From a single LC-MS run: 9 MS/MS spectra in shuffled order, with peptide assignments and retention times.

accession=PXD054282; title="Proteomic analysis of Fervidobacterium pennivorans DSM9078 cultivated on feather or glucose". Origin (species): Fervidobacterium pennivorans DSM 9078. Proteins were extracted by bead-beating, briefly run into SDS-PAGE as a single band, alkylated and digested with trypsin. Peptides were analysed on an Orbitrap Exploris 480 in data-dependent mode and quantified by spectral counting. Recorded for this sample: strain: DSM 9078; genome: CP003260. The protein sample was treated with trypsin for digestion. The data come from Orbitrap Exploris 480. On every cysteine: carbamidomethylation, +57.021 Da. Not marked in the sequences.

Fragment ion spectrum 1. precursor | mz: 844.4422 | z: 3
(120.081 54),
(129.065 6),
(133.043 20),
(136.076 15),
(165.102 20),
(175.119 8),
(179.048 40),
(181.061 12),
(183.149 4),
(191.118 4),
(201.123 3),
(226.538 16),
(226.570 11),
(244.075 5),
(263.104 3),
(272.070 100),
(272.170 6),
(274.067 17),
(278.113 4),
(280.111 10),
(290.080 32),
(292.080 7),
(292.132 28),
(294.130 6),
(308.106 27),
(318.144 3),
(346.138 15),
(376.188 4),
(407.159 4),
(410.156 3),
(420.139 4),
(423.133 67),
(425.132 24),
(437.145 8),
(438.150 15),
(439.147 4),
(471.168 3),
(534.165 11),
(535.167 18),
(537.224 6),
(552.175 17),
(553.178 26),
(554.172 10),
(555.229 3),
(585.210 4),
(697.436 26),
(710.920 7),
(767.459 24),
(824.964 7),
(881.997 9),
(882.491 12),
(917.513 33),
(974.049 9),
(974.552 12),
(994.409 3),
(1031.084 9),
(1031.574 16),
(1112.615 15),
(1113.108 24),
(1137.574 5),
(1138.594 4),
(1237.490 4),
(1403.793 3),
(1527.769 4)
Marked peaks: 120.081 is F immonium; 917.513 is y16^2; 308.106 is b2; 697.436 is y6; 767.459 is y13^2; 1113.108 is y19^2 iso1; 133.043 is C(cam) immonium; 136.076 is Y immonium; 1112.615 is y19^2; 974.552 is y17^2 iso1; 882.491 is y15^2 iso1; 280.111 is a2; 881.997 is y15^2; 1031.084 is y18^2; 974.049 is y17^2; 175.119 is y1; 710.920 is y12^2; 824.964 is y14^2; 585.210 is b4; 1403.793 is y12-NH3; 471.168 is b3
Suggested sequence: FCYNIANDLPIEIRDPNVVLR (confidence 99%)
RT (min): 92.5

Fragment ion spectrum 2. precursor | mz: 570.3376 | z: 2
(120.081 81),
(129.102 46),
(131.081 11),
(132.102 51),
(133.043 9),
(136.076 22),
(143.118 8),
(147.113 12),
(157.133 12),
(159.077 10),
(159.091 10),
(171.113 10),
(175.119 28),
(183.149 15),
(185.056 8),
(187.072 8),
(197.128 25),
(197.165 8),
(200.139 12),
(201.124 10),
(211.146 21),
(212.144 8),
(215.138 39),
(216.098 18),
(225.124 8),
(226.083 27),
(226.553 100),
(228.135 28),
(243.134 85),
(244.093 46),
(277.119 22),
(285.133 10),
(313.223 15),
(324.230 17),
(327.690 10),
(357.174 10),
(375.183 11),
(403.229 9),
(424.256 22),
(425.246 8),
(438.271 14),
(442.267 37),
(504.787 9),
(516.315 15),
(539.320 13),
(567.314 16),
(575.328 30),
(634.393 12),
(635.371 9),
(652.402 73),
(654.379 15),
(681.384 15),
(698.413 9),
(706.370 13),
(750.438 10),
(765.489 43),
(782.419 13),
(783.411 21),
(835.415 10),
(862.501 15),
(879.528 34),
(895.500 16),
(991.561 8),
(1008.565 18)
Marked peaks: 243.134 is y2-H2O; 652.402 is b6; 132.102 is y1; 765.489 is b7; 442.267 is b4; 879.528 is b8; 424.256 is b4-H2O; 1008.565 is b9; 324.230 is internal PLL; 567.314 is internal PLLNE; 862.501 is b8-NH3; 313.223 is b3; 681.384 is y6-NH3; 438.271 is internal PLLN; 539.320 is b5; 200.139 is b2; 634.393 is b6-H2O; 375.183 is y3; 357.174 is y3-H2O; 504.787 is b9^2; 698.413 is y6; 635.371 is b6-NH3; 991.561 is b9-NH3; 425.246 is b4-NH3
Suggested sequence: KAIEPLLNEL (confidence 99%)
RT (min): 74.6

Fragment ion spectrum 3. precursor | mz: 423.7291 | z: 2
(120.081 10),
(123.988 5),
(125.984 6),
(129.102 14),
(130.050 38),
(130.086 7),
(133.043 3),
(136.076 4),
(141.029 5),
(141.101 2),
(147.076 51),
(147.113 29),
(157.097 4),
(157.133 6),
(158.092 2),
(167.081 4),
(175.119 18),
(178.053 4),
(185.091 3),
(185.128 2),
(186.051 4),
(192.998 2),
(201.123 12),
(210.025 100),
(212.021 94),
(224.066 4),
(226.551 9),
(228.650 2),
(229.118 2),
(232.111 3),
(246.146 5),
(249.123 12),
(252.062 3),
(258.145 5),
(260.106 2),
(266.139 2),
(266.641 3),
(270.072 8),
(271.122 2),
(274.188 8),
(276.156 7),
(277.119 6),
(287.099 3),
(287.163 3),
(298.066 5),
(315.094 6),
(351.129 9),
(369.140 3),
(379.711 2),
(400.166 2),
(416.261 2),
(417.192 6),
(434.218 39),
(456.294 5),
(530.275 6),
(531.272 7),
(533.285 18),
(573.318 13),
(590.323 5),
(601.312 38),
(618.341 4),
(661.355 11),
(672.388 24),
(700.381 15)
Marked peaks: 147.076 is y1; 130.050 is y1-NH3; 601.312 is b5; 672.388 is a6; 700.381 is b6; 573.318 is a5; 417.192 is b3; 530.275 is b4; 246.146 is y2; 229.118 is y2-NH3; 400.166 is b3-NH3; 271.122 is b2-NH3
Suggested sequence: MRELAVQ (confidence 90%)
RT (min): 27.9

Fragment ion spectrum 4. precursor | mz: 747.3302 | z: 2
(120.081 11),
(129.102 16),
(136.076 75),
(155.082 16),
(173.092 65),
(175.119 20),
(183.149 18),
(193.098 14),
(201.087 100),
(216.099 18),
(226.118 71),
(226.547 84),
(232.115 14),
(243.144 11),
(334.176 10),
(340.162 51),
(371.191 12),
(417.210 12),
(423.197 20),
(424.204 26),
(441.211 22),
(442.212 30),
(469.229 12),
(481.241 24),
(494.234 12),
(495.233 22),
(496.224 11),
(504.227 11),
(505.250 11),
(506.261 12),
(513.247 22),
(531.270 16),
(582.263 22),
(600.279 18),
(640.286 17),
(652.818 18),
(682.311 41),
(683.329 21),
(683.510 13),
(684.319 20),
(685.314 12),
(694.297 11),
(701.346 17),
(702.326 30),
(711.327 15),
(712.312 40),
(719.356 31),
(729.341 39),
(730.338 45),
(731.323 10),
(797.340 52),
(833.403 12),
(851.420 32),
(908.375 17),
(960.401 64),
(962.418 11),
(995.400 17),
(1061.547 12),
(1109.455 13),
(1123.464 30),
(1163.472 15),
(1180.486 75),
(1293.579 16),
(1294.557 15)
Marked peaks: 201.087 is b2; 1180.486 is y10; 136.076 is Y immonium; 173.092 is a2; 960.401 is y8; 797.340 is y7; 682.311 is y6; 1123.464 is y9; 481.241 is y4; 995.400 is b9-H2O; 129.102 is y1-H2O; 1293.579 is y11; 371.191 is b4; 334.176 is internal LGY
Suggested sequence: AELGYYDSNGNYK (confidence 99%)
RT (min): 42.0

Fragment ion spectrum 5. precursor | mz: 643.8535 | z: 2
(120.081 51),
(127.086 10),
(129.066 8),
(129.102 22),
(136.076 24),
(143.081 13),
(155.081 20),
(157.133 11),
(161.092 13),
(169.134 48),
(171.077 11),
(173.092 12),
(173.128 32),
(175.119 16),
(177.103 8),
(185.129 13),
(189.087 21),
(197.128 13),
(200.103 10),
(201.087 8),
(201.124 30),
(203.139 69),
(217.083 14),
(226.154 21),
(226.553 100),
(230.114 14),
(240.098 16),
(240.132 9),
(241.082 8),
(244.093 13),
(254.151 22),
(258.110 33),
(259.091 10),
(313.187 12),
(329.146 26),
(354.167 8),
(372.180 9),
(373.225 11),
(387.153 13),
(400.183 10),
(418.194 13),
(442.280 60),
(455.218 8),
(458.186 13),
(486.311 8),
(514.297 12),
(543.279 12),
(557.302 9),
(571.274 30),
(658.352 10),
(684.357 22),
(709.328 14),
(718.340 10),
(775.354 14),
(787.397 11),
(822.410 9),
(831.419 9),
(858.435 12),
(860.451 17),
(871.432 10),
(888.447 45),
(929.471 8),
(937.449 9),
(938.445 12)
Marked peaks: 203.139 is y2; 120.081 is F immonium; 888.447 is b8; 571.274 is b5; 329.146 is internal AQE; 684.357 is b6; 254.151 is internal GPV; 860.451 is a8; 458.186 is internal AQEE; 185.129 is b2; 387.153 is internal QEE; 543.279 is a5; 313.187 is b3; 157.133 is a2; 831.419 is b7; 372.180 is internal EEI; 354.167 is internal EEI-H2O
Suggested sequence: IAQEEIFGPVLA (confidence 99%)
RT (min): 96.5

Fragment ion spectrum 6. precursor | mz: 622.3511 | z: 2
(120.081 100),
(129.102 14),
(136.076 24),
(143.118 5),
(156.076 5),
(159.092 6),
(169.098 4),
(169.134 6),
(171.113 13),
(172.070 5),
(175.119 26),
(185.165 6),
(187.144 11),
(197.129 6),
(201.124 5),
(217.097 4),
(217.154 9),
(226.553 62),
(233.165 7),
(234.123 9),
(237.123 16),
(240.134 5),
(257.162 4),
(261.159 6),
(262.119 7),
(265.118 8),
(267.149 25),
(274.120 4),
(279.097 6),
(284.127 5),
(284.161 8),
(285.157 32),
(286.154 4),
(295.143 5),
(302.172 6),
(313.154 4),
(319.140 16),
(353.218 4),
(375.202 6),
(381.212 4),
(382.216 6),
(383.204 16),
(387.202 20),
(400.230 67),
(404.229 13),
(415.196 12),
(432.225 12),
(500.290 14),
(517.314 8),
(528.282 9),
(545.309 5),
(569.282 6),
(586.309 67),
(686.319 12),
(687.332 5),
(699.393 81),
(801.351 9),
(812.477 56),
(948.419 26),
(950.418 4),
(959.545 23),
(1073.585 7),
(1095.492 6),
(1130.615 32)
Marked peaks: 120.081 is F immonium; 699.393 is y5; 586.309 is y4; 400.230 is y3; 812.477 is y6; 1130.615 is y9; 285.157 is b3; 175.119 is y1; 959.545 is y7; 383.204 is y3-NH3; 319.140 is internal GNF; 171.113 is b2; 404.229 is a4; 415.196 is b4-NH3; 432.225 is b4; 234.123 is internal NF-CO; 528.282 is b5-NH3; 517.314 is a5; 233.165 is internal FL-CO; 262.119 is internal NF; 1073.585 is y8; 159.092 is W immonium; 375.202 is internal NFL; 569.282 is y4-NH3; 261.159 is internal FL; 172.070 is internal GN; 545.309 is b5; 143.118 is a2; 257.162 is a3; 286.154 is y2-NH3
Suggested sequence: IGNFLLWPQR (confidence 99%)
RT (min): 87.8

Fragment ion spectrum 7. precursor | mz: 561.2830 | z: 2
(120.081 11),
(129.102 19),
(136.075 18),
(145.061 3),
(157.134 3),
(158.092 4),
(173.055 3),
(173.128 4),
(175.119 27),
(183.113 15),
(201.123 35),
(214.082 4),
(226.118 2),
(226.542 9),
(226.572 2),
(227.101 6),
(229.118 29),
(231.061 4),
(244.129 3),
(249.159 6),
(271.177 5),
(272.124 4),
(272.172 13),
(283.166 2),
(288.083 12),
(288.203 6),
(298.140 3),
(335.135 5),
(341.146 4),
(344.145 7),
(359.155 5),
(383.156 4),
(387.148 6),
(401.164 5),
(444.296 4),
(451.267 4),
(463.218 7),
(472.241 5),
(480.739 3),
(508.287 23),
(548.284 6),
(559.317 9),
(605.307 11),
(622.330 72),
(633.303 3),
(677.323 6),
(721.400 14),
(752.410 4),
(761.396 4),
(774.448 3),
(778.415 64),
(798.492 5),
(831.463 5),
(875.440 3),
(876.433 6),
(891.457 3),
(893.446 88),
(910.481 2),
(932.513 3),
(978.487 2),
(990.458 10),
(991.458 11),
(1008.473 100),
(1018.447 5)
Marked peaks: 1008.473 is y9; 893.446 is y8; 622.330 is y5; 778.415 is y7; 201.123 is a2; 229.118 is b2; 175.119 is y1; 508.287 is y4; 136.075 is Y immonium; 721.400 is y6; 288.083 is internal DDG; 991.458 is y9-H2O iso1; 605.307 is y5-NH3; 990.458 is y9-H2O; 344.145 is b3; 288.203 is y2; 387.148 is internal DDGV; 271.177 is y2-NH3; 401.164 is b4; 335.135 is internal NGY; 451.267 is y3; 272.124 is internal DGV; 231.061 is internal DD; 383.156 is b4-H2O; 761.396 is y7-NH3; 158.092 is y1-NH3; 145.061 is internal DG-CO; 173.055 is internal DG; 875.440 is y8-H2O
Suggested sequence: IDDGVNGYLR (confidence 99%)
RT (min): 48.8

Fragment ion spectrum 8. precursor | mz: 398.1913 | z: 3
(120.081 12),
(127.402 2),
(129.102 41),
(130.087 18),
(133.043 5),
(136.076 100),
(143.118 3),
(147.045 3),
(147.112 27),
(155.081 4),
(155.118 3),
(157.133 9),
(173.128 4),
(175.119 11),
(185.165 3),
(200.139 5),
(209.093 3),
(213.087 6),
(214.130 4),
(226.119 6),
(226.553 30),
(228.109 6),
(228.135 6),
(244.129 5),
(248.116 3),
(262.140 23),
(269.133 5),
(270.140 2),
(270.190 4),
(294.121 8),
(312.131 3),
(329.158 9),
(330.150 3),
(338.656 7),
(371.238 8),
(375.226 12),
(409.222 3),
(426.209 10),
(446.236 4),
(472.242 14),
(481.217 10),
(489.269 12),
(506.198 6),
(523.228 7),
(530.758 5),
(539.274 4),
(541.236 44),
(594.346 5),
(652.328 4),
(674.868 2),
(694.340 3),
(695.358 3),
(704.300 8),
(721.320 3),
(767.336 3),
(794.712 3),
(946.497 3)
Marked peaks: 136.076 is Y immonium; 541.236 is b5; 129.102 is y1-H2O; 147.112 is y1; 262.140 is y2; 130.087 is y1-NH3; 472.242 is y4-NH3; 489.269 is y4; 375.226 is y3; 426.209 is b4; 329.158 is b3; 704.300 is b6; 523.228 is b5-H2O; 228.135 is internal NL; 213.087 is internal PD; 244.129 is y2-H2O; 530.758 is y9-NH3^2; 200.139 is internal NL-CO; 214.130 is internal GR; 539.274 is y9^2; 652.328 is y5; 312.131 is b3-NH3
Suggested sequence: DGRPDYNLDK (confidence 99%)
RT (min): 22.2

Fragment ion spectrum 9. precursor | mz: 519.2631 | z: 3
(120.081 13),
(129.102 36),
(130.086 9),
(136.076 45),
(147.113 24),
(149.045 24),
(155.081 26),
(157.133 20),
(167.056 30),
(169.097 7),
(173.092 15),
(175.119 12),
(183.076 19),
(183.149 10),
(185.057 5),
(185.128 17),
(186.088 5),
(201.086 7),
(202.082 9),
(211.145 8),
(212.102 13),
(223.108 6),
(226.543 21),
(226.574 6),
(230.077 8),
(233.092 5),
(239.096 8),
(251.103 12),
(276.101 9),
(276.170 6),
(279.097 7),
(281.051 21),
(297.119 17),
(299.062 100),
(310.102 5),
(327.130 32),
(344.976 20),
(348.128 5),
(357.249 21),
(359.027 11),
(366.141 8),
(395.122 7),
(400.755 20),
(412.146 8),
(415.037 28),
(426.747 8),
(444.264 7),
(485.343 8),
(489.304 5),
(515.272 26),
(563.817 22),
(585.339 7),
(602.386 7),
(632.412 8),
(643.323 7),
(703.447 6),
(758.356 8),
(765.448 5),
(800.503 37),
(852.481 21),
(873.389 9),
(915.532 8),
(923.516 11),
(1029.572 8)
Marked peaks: 800.503 is y7; 129.102 is y1-H2O; 327.130 is internal NDP; 147.113 is y1; 563.817 is y10^2; 357.249 is y3; 400.755 is y7^2; 183.076 is b2-H2O; 297.119 is b3-H2O; 173.092 is a2; 120.081 is F immonium; 130.086 is y1-NH3; 1029.572 is y9; 915.532 is y8; 485.343 is y4; 412.146 is b4-H2O; 632.412 is y5; 201.086 is b2; 703.447 is y6
Suggested sequence: EANDPNDPAFKPIK (confidence 99%)
RT (min): 32.3